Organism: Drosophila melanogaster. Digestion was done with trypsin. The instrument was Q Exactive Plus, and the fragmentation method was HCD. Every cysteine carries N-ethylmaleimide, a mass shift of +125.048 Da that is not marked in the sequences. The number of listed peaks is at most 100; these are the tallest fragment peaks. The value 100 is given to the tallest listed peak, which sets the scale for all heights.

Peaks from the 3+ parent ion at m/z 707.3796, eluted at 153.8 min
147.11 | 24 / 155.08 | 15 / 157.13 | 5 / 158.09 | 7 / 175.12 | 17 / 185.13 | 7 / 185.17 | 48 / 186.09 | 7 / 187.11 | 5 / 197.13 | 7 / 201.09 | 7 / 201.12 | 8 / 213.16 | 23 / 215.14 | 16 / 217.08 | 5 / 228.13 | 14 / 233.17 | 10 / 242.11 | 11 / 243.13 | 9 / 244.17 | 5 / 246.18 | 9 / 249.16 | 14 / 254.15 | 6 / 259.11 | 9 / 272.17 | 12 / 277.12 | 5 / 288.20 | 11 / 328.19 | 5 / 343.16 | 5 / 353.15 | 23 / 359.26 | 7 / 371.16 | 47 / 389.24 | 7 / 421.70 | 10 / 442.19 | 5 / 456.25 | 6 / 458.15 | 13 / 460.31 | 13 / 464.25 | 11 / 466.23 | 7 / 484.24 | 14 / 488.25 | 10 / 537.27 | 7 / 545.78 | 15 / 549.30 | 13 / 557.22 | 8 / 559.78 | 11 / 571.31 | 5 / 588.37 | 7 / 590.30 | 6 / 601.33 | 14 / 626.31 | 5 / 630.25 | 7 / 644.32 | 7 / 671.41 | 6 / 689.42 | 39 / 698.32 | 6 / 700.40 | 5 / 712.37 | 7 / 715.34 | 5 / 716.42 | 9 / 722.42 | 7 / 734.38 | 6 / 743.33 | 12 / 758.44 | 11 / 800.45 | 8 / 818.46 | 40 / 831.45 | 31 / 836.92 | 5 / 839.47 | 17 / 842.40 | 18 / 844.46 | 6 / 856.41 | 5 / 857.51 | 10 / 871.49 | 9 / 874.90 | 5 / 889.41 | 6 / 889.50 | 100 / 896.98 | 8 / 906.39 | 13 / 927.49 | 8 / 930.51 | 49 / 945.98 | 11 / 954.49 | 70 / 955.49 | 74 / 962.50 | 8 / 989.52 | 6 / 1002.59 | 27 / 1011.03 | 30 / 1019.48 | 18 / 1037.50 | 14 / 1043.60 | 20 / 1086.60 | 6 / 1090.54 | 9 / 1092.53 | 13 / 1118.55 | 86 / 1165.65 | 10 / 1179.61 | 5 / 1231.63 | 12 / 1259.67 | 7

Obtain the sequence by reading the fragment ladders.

Precursor m/z 707.3796 at 3+ works out to 2119.117 Da neutral mass.

y series, read from the C-terminus, starting from water plus a proton (19.018):
y1 147.11: +128.09 = K
y2 246.18: +99.07 = V
y3 359.26: +113.08 = L/I
y4 460.31: +101.05 = T
y5 588.37: +128.06 = Q
y6 689.42: +101.05 = T
y7 818.46: +129.04 = E
y8 889.50: +71.04 = A
y9 1002.59: +113.09 = L/I
y10 1165.65: +163.06 = Y
Subtract the last y ion from the whole peptide (MH+): 954.47 = residues left unassigned

b series, reading in from the N-terminus, initial value a proton (1.007):
b2 213.16: +212.15 = a gap that could be L/I + V
b3 328.19: +115.03 = D
b(n) 842.40: +514.21 = residues left unassigned
b(n) 955.49: +113.09 = L/I
b(n) 1118.55: +163.06 = Y
b(n) 1231.63: +113.08 = L/I

From these steps alone: [212.15 Da]D[514.21 Da]LYLAETQTLVK. L is written for L/I.

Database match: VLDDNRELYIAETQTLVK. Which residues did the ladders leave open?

- VL: calculated 212.152, observed 212.15
- DNRE: calculated 514.214, observed 514.21
The whole peptide comes to 2119.116 Da, against 2119.117 measured.

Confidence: near certain
Assigned peaks: y8 (889.50), b9 (1118.55), b8 (955.49), y16²⁺ (954.49), a2 (185.17), y7 (818.46), y6 (689.42), y17²⁺ (1011.03), y9 (1002.59), y1 (147.11), b2 (213.16), b7 (842.40), y14²⁺ (839.47), internal TL (215.14), y4 (460.31), b10 (1231.63), y16-NH3²⁺ (945.98), b9²⁺ (559.78), b7²⁺ (421.70), y10 (1165.65), y2 (246.18), internal EL (243.13), y8-H2O (871.49), a8 (927.49), y15²⁺ (896.98), y7-H2O (800.45), internal TL-H2O (197.13), internal IA (185.13), y5 (588.37), internal AE (201.09), y3 (359.26), y6-H2O (671.41), b3 (328.19), internal IA-CO (157.13)